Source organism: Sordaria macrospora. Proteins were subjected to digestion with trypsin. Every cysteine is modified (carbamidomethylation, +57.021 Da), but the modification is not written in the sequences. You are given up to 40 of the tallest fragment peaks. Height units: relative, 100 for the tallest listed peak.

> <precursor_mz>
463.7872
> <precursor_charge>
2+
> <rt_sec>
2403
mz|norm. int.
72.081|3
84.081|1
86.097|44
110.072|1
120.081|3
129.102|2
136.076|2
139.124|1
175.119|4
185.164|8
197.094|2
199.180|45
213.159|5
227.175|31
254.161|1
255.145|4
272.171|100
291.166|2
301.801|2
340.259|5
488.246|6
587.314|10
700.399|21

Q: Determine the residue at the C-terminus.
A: R = arginine.

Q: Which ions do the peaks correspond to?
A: 175.119 [y(1)], 272.171 [y(2)], 488.246 [y(4)], 587.314 [y(5)], 700.399 [y(6)], 227.175 [b(2)], 340.259 [b(3)], 254.161 [y(2)-H2O], 255.145 [y(2)-NH3], 199.180 [a(2)], 185.164 [internal IV-CO], 213.159 [internal IV], 72.081 [immonium V], 86.097 [immonium L/I]

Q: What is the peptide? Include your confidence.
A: LIIVTDPR - firm

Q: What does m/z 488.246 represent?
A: The peak at m/z 488.246 is the ion y(4), which here means the last 4 residues (TDPR), charge 1+.

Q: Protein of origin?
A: Small ribosomal subunit protein uS2 (RPS0, A0A8S8ZKC6), residues 123 to 130.

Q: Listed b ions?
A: b2 and b3.